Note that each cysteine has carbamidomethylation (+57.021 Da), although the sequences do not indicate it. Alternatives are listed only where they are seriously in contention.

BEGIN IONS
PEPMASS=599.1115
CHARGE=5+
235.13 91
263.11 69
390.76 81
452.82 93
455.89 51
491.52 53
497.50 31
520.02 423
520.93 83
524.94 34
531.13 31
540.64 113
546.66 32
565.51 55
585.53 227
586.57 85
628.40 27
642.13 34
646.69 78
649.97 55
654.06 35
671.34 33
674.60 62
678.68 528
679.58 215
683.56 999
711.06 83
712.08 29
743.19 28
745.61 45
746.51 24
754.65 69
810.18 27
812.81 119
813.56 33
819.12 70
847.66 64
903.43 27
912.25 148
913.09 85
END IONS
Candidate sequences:
1) YVFFAFPHIAINSEGEMGALSRPGRPK (confidence 0.99)
Modified residues: none; Monoisotopic mass: 2990.5225 Da; Share of listed intensity explained: 49%; Backbone bonds with an ion: 12 of 26; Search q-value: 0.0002; Observed mass: 2990.521 Da
Fragment matches: 235.13 a2, 263.11 b2, 452.82 y13+++, 455.89 y8++, 491.52 y9++, 520.02 y10++, 585.53 y11++, 628.40 b5, 649.97 y12++, 654.06 b11++, 678.68 y13++, 711.06 b12++, 754.65 b13++, 812.81 y23+++, 819.12 b14++, 847.66 b15++, 912.25 b16++

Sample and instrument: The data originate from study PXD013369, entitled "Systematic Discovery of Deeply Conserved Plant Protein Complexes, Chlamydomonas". In terms of species, the sample is from Chlamydomonas reinhardtii. Recorded for this sample: run type: fraction series; strain: UTEX 2337 (cell wall-less); material: whole cells; extract: nuclear extract (CelLytic PN kit); method: size exclusion fractionation (BioSep-SEC-s4000), Orbitrap Fusion; fraction: 27. Cleavage enzyme: trypsin. MS2 resolution: low (0.5 m/z tolerance).